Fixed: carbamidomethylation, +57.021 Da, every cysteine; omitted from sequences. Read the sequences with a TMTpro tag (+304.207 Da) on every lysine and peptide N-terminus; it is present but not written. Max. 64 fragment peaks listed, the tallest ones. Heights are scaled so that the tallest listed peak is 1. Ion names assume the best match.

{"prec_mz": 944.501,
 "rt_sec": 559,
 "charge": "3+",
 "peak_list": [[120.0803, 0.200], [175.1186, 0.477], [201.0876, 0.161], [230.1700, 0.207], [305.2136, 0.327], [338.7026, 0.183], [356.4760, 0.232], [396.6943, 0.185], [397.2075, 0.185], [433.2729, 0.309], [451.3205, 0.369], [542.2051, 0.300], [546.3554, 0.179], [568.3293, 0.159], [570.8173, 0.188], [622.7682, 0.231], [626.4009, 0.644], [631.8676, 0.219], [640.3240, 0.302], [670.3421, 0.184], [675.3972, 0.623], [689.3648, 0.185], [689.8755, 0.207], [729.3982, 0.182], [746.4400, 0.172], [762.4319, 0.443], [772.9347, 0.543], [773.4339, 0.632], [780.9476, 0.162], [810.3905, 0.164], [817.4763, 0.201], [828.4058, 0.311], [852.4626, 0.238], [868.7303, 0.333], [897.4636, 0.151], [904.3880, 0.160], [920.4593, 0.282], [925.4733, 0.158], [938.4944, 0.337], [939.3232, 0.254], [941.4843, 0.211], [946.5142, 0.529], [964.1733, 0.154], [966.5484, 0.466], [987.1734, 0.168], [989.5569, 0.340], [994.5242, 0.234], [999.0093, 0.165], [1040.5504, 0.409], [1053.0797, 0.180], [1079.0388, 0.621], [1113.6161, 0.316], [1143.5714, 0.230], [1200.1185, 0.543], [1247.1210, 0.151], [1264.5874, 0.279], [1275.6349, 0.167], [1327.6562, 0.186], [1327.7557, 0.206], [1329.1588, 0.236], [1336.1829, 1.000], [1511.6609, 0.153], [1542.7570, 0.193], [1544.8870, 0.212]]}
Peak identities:
- y1 +R, 175.1186
- y5, 626.4009
- y14++, 772.9347
- y20++, 1079.0388
- y21++ +E, 1143.5714
- y22++ +L, 1200.1185
- b1 +Q, 433.2729
- b2 +L, 546.3554
- b3 +E, 675.3972
- b4 +A, 746.4400
- b5 +A, 817.4763
- b6 +E, 946.5142
- y9-NH3, 966.5484
- y10-NH3, 1113.6161
- y12-NH3, 1327.7557
- y18-H2O++, 999.0093
- b4-NH3, 729.3982
- precursor-H2O+++, 938.4944
- int. PEDAE, 542.2051
- imm(F), 120.0803
- cleaved tag, 305.2136
- y14++ isotope, 773.4339
Possible identities:
1. QLEAAEPEDAELTFGSGRPQLLR	90%
Mods: only the fixed ones | Backbone bonds with an ion: 9 of 22 | Protein: KN motif and ankyrin repeat domain-containing protein 4 (KANK4, Q5T7N3) | Organism: Homo sapiens | Observed mass: 2830.481 Da

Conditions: Sample source (organism): Homo sapiens. Enzyme used for proteolysis: trypsin. Acquisition details: instrument Orbitrap Astral, fragmentation HCD.